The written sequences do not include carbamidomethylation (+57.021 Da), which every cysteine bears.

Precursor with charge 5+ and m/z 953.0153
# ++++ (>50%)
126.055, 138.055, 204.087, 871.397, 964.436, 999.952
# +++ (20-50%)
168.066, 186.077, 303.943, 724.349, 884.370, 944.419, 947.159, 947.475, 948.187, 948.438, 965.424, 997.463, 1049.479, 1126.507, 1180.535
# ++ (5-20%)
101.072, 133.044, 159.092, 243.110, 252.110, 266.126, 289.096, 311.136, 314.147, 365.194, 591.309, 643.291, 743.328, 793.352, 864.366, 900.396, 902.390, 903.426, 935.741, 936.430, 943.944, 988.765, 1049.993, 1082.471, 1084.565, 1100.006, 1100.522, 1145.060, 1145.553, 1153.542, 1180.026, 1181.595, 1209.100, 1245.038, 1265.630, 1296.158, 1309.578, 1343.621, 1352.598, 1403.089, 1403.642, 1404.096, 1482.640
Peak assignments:
y12(2+): 793.35
y14(2+): 871.40
y15(2+): 964.44
y15(3+): 643.29
y16(2+): 999.95
y17(2+): 1049.48
y18(2+): 1100.01
y19(2+): 1180.03
y22(2+): 1352.60
y23(2+): 1403.09
y23(3+): 935.74
b2: 252.11
b3: 365.19
b6: 724.35
b7: 884.37
b8: 997.46
b9: 1126.51
b12(2+): 743.33
b14(2+): 864.37
internal QAN: 314.15
Imm-Q: 101.07
Imm-C(cam): 133.04
Imm-W: 159.09
y19(2+) M+1: 1180.54
Assignment: NHIMDLCIECQANQASATSEECTVAWGVCNHAFHFHCISR, highly likely, 90%
Mods: only the fixed ones; Formula: C198H298N62O64S6; Calculated mass: 4760.0294 Da; Precursor mass error: +2.2 ppm; Share of listed intensity explained: 39%; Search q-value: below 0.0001; From protein: E3 ubiquitin-protein ligase RBX1 (Rbx1, P62878); Organism: Mus musculus; Observed mass: 4760.040 Da; Order taken from the database: N1-H2, M4-L6, C10-A12, N13-Q14, A15-A17, S19-E21, G27-V28, C29-R40

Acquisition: The sample was taken from Mus musculus. Proximal and distal colonic epithelium of healthy wild-type mice were compared using a combined metabolomics, lipidomics and proteomics workflow. Each colon region was sampled from four mice in three biopsies each. The proteomics data are label-free. MTBE/MeOH/NH4Cl extraction; protein pellet lysed in urea, reduced, alkylated, trypsin digested, C18 desalted; nanoLC Q Exactive HF-X, DDA, positive mode. Recorded for this sample: genotype: wild type; health: healthy. Digestion of the proteins employed trypsin. Data were collected with HCD fragmentation on Q Exactive HF-X.